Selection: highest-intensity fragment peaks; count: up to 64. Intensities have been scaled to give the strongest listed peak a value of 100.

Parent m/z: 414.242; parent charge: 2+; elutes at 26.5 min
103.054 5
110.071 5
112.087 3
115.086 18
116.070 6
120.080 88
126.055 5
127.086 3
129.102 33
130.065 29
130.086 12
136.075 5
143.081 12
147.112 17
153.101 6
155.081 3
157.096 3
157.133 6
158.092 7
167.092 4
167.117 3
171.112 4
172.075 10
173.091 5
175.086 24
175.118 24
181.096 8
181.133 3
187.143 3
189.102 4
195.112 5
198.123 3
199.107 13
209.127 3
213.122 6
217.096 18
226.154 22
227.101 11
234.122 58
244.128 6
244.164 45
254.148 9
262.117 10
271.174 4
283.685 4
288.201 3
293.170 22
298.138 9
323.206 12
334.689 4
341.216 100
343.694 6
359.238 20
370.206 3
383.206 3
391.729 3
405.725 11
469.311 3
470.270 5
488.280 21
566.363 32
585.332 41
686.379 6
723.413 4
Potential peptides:
  NFPKPPK: 0.98
Mods: none
Formula: C40H62N10O9
Source protein: Bm3738 (Bm1_42885, A0A0H5S9V5)
Taxon: Brugia malayi
Stretches of unproven order: N1-F2
Annotation: 120.080 immonium F, 129.102 y(1)-H2O, 130.086 y(1)-NH3, 147.112 y(1), 167.117 PP-CO internal, 195.112 PP internal, 226.154 y(2)-H2O, 234.122 a(2), 244.164 y(2), 262.117 b(2), 283.685 y(5)++, 323.206 y(3)-H2O, 341.216 y(3), 405.725 p-NH3++, 469.311 y(4), 470.270 FPKP internal, 566.363 y(5)

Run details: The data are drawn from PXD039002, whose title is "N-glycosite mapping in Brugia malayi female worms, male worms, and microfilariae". Organism: Brugia malayi. Experimental condition: material: microfilariae; time: microfilariae; treatment: PNGase F deglycosylation in 18O water; extract: total tryptic peptides (no enrichment). Protease used: trypsin. Peptides were fragmented with HCD and the spectra were recorded on Q Exactive.